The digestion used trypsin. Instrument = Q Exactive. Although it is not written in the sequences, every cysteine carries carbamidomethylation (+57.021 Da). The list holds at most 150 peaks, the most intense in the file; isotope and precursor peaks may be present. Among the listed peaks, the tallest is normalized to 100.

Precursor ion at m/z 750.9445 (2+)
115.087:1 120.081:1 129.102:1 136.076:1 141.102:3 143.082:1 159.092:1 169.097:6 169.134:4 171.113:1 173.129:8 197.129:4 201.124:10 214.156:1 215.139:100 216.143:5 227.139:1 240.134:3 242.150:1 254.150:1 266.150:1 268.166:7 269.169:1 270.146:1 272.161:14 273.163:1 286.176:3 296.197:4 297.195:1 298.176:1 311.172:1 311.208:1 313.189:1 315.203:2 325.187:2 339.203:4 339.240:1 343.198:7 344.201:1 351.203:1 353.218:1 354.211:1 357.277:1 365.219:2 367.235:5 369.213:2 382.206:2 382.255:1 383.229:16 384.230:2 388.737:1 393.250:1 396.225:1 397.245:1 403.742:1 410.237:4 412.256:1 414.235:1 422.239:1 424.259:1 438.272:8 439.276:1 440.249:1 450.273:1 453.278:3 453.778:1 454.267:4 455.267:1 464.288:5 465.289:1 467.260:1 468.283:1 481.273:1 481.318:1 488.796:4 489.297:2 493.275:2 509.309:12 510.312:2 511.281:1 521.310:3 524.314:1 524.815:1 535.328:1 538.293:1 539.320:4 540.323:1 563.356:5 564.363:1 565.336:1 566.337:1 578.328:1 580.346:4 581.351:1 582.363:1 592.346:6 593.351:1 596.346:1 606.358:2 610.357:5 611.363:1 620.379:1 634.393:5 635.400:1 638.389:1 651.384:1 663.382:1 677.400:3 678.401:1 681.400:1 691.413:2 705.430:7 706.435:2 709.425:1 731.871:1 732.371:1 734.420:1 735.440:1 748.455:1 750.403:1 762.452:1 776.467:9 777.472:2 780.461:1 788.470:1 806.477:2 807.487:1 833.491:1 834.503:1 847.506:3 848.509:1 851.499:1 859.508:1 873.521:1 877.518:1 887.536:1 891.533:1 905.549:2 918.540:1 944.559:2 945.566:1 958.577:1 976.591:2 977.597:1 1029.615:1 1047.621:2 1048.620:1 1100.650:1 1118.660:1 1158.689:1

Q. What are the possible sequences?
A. TVAAPVAPVVAAAPAPV
Match probability: 99%

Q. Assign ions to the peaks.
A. 115.087 int AA-CO, 141.102 int AP-CO, 143.082 int AA, 169.097 int AP, 171.113 int VA, 173.129 a(2), 197.129 y(2)-H2O, 201.124 b(2), 215.139 y(2), 216.143 y(2) 13C, 240.134 int AAP, 242.150 int VAA, 254.150 b(3)-H2O, 266.150 int PAP, 268.166 y(3)-H2O, 269.169 y(3)-H2O 13C, 272.161 b(3), 273.163 b(3) 13C, 286.176 y(3), 296.197 int PVV, 311.172 int AAAP, 313.189 int VAAA, 315.203 a(4), 325.187 b(4)-H2O, 339.203 int VAAP, 343.198 b(4), 344.201 b(4) 13C, 365.219 y(4)-H2O, 367.235 int VAPV, 383.229 y(4), 384.230 y(4) 13C, 412.256 a(5), 422.239 b(5)-H2O, 438.272 int PVVAA, 439.276 int PVVAA 13C, 440.249 b(5), 454.267 y(5), 455.267 y(5) 13C, 464.288 int PVAPV, 465.289 int PVAPV 13C, 509.309 int PVVAAA, 510.312 int PVVAAA 13C, 521.310 b(6)-H2O, 539.320 b(6), 540.323 b(6) 13C, 563.356 int PVAPVV, 564.363 int PVAPVV 13C, 582.363 a(7), 592.346 b(7)-H2O, 593.351 b(7)-H2O 13C, 596.346 y(7), 610.357 b(7), 611.363 b(7) 13C, 788.470 b(9)-H2O, 806.477 b(9), 807.487 b(9) 13C, 887.536 b(10)-H2O, 891.533 y(10), 905.549 b(10), 958.577 b(11)-H2O, 976.591 b(11), 977.597 b(11) 13C, 1029.615 b(12)-H2O, 1047.621 b(12), 1048.620 b(12) 13C, 1100.650 b(13)-H2O, 1118.660 b(13), 1158.689 y(13)

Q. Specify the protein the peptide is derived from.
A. Cuticular protein 64Ad (Cpr64Ad, Q9VZF9), residues 220 to 236.

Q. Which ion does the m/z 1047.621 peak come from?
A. m/z 1047.621 is due to b(12), that is, the first 12 residues (TVAAPVAPVVAA), charge 1+.

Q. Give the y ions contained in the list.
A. y2, y3, y4, y5, y7, y10 and y13.